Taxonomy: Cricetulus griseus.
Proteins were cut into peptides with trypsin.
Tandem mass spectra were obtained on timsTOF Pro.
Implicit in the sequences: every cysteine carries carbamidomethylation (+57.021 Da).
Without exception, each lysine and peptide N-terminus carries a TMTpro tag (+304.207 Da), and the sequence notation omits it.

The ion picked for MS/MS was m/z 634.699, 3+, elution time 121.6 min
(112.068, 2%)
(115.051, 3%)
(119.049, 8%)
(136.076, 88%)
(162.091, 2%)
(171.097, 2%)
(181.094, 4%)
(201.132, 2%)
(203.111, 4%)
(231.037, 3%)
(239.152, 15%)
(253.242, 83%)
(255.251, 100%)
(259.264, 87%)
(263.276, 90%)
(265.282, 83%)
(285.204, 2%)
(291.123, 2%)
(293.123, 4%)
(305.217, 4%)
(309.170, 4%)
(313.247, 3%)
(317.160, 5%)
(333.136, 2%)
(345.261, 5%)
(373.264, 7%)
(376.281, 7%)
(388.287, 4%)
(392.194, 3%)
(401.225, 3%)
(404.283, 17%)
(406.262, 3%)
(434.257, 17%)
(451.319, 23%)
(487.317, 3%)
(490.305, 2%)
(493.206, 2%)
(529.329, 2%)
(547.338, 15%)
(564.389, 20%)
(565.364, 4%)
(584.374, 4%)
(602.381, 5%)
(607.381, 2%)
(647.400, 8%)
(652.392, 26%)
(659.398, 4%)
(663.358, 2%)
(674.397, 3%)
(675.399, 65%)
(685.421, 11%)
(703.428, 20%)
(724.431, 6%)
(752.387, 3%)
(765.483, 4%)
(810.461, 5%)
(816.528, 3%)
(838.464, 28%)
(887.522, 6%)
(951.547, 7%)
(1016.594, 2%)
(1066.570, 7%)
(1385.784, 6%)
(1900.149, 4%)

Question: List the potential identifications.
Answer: ELQYIDAISNK [very high]

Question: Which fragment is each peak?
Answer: 136.076: immonium Y, 305.217: tag ion, 406.262: a(1), 434.257: b(1), 451.319: y(1), 529.329: b(2)-H2O, 547.338: b(2), 565.364: y(2), 647.400: a(3), 652.392: y(3), 675.399: b(3), 765.483: y(4), 838.464: b(4), 951.547: b(5), 1066.570: b(6)

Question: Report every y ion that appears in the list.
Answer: y1, y2, y3 and y4.

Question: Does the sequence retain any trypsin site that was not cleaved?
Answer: Zero.